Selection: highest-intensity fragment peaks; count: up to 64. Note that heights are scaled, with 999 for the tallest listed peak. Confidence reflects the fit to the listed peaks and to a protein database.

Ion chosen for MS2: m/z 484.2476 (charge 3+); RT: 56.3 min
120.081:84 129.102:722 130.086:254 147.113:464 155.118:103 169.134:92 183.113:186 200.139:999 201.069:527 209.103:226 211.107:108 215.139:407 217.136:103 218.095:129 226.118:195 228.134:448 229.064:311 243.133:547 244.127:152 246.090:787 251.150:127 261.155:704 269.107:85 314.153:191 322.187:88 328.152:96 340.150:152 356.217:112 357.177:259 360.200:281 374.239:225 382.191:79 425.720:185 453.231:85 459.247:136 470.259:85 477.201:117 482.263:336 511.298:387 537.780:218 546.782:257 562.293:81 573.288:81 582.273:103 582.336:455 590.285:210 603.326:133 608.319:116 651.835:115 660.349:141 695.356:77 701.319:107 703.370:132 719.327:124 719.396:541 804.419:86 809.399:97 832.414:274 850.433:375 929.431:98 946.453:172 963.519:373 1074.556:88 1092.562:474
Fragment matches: [(200.139, "internal NI-CO"), (246.090, "b2"), (129.102, "y1-H2O"), (261.155, "y2"), (243.133, "internal IE"), (719.396, "y6"), (1092.562, "y9"), (147.113, "y1"), (582.336, "y5"), (228.134, "internal NI"), (215.139, "internal IE-CO"), (511.298, "y4"), (850.433, "y7"), (963.519, "y8"), (482.263, "y8++"), (229.064, "b2-NH3"), (360.200, "y6++"), (357.177, "internal NIE"), (546.782, "y9++"), (130.086, "y1-NH3"), (209.103, "internal HA"), (374.239, "y3"), (537.780, "y9-H2O++"), (425.720, "y7++"), (244.127, "y2-NH3"), (660.349, "y11++"), (459.247, "internal HAHI"), (603.326, "y10++"), (218.095, "a2"), (251.150, "internal HI"), (477.201, "internal MHAH"), (651.835, "y11-NH3++"), (356.217, "internal IEL"), (322.187, "internal AHI"), (1074.556, "y9-H2O"), (470.259, "internal NIEL"), (269.107, "internal MH"), (382.191, "internal LMH")]
Hits:
1. MNIELMHAHINK: 0.99
Mods: none
Chemical formula: C62H103N19O17S2
Theoretical neutral mass: 1449.7221 Da
Precursor mass error: -0.8 ppm
Share of listed intensity explained: 76%
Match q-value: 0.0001

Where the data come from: Digest: trypsin. Recorded with HCD fragmentation (instrument: Orbitrap Exploris 480).